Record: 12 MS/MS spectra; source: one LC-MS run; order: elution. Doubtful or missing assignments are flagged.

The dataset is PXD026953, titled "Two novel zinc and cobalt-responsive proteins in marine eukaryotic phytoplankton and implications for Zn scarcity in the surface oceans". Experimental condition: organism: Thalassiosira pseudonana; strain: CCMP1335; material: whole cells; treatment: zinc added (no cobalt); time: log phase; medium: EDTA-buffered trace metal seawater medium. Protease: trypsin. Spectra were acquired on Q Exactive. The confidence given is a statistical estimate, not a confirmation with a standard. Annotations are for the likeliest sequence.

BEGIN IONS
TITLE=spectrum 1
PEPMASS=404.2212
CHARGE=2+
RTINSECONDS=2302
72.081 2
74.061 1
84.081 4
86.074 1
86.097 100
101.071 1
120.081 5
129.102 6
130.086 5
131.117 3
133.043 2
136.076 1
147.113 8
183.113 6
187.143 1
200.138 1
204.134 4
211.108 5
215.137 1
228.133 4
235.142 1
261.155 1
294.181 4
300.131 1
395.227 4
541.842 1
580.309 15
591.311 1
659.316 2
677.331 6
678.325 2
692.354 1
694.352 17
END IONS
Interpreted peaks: 147.113 = y1 +K, 294.181 = y2 +F, 395.227 = y3 +T, 580.309 = y5 +GQ, 694.352 = y6 +N, 228.133 = b2 +LN, 129.102 = y1-H2O, 130.086 = y1-NH3, 677.331 = y6-NH3, 211.108 = b2-NH3, 200.138 = a2, 300.131 = int NGQ, 74.061 = imm(T), 84.081 = imm(K-NH3), 86.097 = imm(L/I), 101.071 = imm(Q), 120.081 = imm(F)
Top hit: LNGQTFK
Certainty: likely, 80%

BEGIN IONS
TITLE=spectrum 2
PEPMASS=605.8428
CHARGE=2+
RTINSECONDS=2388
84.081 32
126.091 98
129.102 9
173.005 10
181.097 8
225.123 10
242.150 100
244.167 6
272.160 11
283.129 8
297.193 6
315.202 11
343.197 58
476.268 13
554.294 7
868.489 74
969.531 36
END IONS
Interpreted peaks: 868.489 = y8, 969.531 = y9 +T, 242.150 = b3 +VAA, 343.197 = b4 +T, 476.268 = y9-H2O++, 315.202 = a4
Top hit: VAATPPSVIEAR
Certainty: toss-up, 50%

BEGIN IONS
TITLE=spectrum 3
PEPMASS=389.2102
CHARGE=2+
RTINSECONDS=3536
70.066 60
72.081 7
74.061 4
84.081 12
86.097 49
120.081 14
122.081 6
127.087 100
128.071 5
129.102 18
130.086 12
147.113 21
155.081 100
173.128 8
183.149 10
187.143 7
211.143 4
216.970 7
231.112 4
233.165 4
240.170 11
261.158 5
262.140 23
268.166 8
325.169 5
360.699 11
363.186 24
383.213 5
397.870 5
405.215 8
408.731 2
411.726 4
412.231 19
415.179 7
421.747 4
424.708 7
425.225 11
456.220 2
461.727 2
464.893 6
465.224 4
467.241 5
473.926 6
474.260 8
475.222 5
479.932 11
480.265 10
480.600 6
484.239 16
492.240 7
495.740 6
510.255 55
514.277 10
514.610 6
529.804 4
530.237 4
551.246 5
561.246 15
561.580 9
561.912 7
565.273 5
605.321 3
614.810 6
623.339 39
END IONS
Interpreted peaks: none made
Top hit: unidentified

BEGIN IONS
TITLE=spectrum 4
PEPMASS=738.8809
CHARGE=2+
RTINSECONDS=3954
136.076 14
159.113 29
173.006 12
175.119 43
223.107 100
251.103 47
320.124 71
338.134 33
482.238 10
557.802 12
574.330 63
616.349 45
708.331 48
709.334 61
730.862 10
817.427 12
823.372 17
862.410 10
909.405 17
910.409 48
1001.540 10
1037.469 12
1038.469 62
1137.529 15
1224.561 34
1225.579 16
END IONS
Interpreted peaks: none made
Top hit: unknown
Several fragments fit a peptide of similar m/z: SYSVQSNPEGSRY/2 at m/z 737.33, with 251.103 = b2, 338.134 = b3, 482.238 = y4, 708.331 = y6, 909.405 = y8, 1037.469 = y9

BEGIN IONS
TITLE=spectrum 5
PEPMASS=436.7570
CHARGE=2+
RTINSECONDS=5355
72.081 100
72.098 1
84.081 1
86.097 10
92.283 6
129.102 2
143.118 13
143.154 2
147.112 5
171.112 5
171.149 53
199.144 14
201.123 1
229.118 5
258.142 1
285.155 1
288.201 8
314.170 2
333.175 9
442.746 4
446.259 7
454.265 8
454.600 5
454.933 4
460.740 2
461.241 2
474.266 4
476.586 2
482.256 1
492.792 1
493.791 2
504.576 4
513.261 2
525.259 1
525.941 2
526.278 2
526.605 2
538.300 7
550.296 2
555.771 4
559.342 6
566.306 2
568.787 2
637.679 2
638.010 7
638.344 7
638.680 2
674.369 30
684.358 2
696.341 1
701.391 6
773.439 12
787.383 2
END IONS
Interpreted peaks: 147.112 = y1 +K, 559.342 = y5, 674.369 = y6 +D, 773.439 = y7 +V, 199.144 = b2 +VV, 314.170 = b3 +D, 129.102 = y1-H2O, 171.149 = a2, 72.081 = imm(V), 84.081 = imm(K-NH3), 86.097 = imm(L/I)
Top hit: VVDGELLK
Certainty: toss-up, 45%

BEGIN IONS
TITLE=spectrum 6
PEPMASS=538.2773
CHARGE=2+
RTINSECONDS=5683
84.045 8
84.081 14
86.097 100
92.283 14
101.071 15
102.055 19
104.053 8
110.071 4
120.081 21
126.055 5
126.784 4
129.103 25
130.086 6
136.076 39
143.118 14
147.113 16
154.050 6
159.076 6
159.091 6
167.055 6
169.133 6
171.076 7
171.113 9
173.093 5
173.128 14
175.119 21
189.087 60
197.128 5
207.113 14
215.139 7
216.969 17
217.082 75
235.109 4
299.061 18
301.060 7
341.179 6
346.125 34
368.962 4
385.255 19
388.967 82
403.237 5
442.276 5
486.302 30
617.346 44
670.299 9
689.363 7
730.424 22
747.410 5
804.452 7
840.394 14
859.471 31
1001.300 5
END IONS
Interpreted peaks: 175.119 = y1 +R, 385.255 = y3 +PL, 486.302 = y4 +T, 617.346 = y5 +M, 730.424 = y6 +L, 859.471 = y7 +E, 217.082 = b2 +SE, 346.125 = b3 +E, 189.087 = a2, 84.045 = imm(E-H2O), 86.097 = imm(L/I), 102.055 = imm(E), 104.053 = imm(M)
Top hit: SEELMTPLR
Certainty: very likely, 90%
Elemental formula: C45H78N12O16S
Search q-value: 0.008

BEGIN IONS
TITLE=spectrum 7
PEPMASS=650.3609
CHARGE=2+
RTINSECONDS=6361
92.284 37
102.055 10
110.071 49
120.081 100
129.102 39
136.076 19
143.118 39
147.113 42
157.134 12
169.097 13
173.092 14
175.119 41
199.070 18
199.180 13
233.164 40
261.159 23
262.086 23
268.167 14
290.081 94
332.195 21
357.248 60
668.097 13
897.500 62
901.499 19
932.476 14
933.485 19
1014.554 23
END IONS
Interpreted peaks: none made
Top hit: unidentified

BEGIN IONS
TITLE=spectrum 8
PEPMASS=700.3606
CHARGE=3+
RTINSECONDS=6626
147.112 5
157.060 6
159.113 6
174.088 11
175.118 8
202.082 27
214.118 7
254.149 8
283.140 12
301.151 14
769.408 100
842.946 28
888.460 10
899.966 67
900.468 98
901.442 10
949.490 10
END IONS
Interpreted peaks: 175.118 = y1 +R, 769.408 = y14++, 842.946 = y15++ +F, 899.966 = y16++ +N, 949.490 = y17++ +V, 202.082 = b2 +NS, 301.151 = b3 +V, 283.140 = b3-H2O, 174.088 = a2, 214.118 = int VN, 900.468 = y16++ isotope
Top hit: NSVNFPSASLPNRPENSIR
Certainty: very likely, 90%
Elemental formula: C89H143N29O30
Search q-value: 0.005

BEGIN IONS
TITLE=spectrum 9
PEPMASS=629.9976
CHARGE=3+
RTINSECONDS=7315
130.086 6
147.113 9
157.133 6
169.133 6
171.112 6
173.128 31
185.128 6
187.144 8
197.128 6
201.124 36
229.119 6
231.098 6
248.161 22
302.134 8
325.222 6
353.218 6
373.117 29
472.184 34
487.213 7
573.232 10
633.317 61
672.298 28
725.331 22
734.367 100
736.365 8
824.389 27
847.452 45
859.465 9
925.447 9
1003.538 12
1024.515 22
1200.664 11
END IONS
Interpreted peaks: none made
Top hit: none found

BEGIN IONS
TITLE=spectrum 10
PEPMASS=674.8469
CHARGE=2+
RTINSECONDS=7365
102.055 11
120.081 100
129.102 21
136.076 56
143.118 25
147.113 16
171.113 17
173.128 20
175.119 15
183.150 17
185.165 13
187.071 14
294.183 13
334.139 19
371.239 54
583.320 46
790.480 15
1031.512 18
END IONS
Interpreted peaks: 175.119 = y1 +R, 371.239 = y3 +PV, 583.320 = y5 +PD, 1031.512 = y9, 171.113 = b2 +AV, 143.118 = a2, 187.071 = int GE, 334.139 = int FGE, 102.055 = imm(E), 120.081 = imm(F), 136.076 = imm(Y)
Top hit: AVFGEVYPDPVR
Certainty: very likely, 85%
Elemental formula: C63H93N15O18
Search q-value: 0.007

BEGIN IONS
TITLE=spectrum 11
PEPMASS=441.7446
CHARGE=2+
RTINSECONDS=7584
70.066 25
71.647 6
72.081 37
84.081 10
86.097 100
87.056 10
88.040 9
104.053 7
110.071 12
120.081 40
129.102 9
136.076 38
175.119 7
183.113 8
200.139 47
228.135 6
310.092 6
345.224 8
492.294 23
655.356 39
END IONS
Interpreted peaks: 175.119 = y1 +R, 345.224 = y3 +GI, 492.294 = y4 +F, 655.356 = y5 +Y, 228.135 = b2 +NL, 87.056 = a1, 200.139 = a2, 86.097 = imm(L/I), 120.081 = imm(F), 136.076 = imm(Y)
Top hit: NLYFGIR
Certainty: likely, 75%

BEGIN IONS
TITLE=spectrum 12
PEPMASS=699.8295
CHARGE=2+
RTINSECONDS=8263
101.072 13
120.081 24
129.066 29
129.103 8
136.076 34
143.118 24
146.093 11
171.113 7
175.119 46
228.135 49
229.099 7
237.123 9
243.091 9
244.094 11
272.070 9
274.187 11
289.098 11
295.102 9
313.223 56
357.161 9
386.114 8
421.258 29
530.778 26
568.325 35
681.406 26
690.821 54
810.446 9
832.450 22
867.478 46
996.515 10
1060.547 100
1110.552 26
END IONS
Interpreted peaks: none made
Top hit: unassigned